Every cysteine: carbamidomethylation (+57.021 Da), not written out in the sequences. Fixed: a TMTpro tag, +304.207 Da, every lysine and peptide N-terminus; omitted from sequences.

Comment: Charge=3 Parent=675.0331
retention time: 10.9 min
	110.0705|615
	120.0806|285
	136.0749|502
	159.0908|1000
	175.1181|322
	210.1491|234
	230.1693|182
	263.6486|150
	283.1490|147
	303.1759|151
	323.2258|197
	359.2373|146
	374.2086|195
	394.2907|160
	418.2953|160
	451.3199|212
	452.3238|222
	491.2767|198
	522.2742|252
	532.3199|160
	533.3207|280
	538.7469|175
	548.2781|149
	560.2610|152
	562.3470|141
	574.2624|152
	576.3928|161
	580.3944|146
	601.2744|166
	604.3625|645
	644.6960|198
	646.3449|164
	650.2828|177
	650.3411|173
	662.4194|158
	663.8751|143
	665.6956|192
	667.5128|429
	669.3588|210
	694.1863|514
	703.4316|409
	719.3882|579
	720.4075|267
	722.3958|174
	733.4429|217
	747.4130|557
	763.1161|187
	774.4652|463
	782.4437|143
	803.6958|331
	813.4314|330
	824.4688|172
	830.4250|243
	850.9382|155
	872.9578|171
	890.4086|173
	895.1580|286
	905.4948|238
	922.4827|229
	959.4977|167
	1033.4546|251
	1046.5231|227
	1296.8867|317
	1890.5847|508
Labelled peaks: 175.12 y1+ | 359.24 y3+ | 747.41 y6+ | 374.21 y6++ | 418.30 b1+ | 533.32 b2+ | 604.36 b3+ | 703.43 b4+ | 774.47 b5+ | 1046.52 y9-NH3+ | 669.36 prec-NH3+++ | 136.07 imm(Y) | 159.09 imm(W)
Top candidate: IDAVAWNTTPYQLAR, probability 99%
Error: -4.2 ppm | Share of listed intensity explained: 30% | From protein: Threonine--tRNA ligase, mitochondrial (TARS2, Q9BW92) | Protein's organism: Homo sapiens | Observed mass: 2022.077 Da

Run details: The sample under study is from Homo sapiens. Sample details: run type: fraction series; material: spinal cord tissue; extract: high-pH reversed-phase peptide fraction; fraction: 06. The protease here was trypsin. For these measurements the instrument was Orbitrap Astral and fragmentation was done by HCD.